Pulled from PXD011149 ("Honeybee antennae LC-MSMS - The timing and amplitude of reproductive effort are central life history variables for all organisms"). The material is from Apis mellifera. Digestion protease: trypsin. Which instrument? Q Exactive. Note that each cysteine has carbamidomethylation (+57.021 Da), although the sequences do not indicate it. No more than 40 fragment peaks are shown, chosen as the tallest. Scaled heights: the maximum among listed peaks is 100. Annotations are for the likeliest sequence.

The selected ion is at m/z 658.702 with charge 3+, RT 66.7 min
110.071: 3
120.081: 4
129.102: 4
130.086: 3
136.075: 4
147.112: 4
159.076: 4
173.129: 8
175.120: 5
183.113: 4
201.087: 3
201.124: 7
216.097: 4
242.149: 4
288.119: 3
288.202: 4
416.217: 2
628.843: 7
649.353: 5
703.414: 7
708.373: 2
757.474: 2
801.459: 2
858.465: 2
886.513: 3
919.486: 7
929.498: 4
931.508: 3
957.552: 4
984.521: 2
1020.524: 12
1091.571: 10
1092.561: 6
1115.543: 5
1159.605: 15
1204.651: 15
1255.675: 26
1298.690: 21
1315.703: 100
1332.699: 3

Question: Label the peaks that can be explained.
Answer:
175.120 → y(1)+
703.414 → y(6)+
919.486 → y(8)+
1020.524 → y(9)+
1091.571 → y(10)+
1204.651 → y(11)+
1332.699 → y(12)+
201.124 → b(2)+
416.217 → b(4)+
1315.703 → y(12)-NH3+
183.113 → b(2)-H2O+
173.129 → a(2)+
159.076 → int. TG
216.097 → int. TN
242.149 → int. LQ

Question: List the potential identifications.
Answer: ISTNLLQLATTDTGKLER
Match confidence: near certain

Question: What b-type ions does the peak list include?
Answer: b2 and b4.